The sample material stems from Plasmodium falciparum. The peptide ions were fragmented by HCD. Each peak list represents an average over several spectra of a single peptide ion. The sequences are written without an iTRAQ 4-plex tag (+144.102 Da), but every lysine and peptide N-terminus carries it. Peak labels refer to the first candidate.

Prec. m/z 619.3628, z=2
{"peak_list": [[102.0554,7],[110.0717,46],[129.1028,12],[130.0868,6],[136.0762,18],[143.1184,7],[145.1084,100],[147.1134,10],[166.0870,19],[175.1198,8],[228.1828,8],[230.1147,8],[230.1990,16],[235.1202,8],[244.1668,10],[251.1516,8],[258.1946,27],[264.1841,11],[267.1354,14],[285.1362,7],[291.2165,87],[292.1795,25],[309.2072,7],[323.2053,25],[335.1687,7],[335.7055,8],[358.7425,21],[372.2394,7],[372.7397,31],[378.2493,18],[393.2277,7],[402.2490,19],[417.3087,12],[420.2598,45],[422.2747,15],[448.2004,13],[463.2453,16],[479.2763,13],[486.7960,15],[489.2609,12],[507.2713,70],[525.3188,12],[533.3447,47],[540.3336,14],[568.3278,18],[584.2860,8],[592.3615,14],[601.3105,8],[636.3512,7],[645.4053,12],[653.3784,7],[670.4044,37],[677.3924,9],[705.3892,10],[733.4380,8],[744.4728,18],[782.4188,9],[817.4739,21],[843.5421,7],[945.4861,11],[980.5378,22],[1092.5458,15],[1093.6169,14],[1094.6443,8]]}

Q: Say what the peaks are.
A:
ion	m/z
y1 +K	291.2165
y2 +E	420.2598
y3 +L	533.3447
y4 +H	670.4044
y4(2+)	335.7055
y5 +F	817.4739
y6 +Y	980.5378
b1 +I	258.1946
b3 +YF	568.3278
b4 +H	705.3892
y2-18	402.2490
y4-17	653.3784
a1	230.1990
a3	540.3336
a4	677.3924
int. YFH	448.2004
immonium E	102.0554
immonium H	110.0717
immonium Y	136.0762
tag ion	145.1084

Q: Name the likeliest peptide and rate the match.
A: {"IYFHLEK": "99%"}

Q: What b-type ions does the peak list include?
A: b1, b3 and b4.

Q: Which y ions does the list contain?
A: y1, y2, y3, y4, y5 and y6.

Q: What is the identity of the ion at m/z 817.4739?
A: Identity of m/z 817.4739: y5 - the last 5 residues (FHLEK), charge 1+.